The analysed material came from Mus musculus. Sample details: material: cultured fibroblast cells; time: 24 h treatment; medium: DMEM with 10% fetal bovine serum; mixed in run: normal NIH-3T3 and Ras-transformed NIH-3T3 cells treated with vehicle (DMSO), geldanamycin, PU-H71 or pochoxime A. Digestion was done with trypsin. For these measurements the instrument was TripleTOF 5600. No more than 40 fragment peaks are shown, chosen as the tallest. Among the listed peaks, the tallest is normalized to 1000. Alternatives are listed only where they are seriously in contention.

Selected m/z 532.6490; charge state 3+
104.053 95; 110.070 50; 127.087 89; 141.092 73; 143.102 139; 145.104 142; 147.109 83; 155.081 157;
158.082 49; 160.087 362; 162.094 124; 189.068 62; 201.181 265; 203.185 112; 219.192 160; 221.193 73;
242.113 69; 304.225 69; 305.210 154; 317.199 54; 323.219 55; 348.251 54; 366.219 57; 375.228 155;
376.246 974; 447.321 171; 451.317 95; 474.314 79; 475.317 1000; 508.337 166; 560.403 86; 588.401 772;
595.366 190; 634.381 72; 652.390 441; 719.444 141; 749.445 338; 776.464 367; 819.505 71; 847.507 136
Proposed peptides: {"[iTRAQ8plex]-AVIMGAPGSGK[iTRAQ8plex]": "high"}
Formula: C56[13C]14H122N18[15N]2O19S
Mass error: -4.7 ppm
Intensity explained: 76%
Bonds covered: 10 of 10
Observed mass: 1594.925 Da
Order not shown by the fragments: none
Assignments: {"475.317": "b2", "376.246": "b1", "588.401": "b3", "652.390": "y4", "776.464": "b5", "749.445": "y5", "595.366": "y3", "447.321": "a2", "508.337": "y2", "155.081": "internal PG", "375.228": "y5^2+", "305.210": "intact tag", "719.444": "b4", "847.507": "b6", "104.053": "imm(M)", "451.317": "y1", "127.087": "internal PG-CO", "560.403": "a3", "634.381": "y4-H2O", "819.505": "a6", "242.113": "internal PGS", "189.068": "internal MG", "366.219": "y5-H2O^2+", "348.251": "a1"}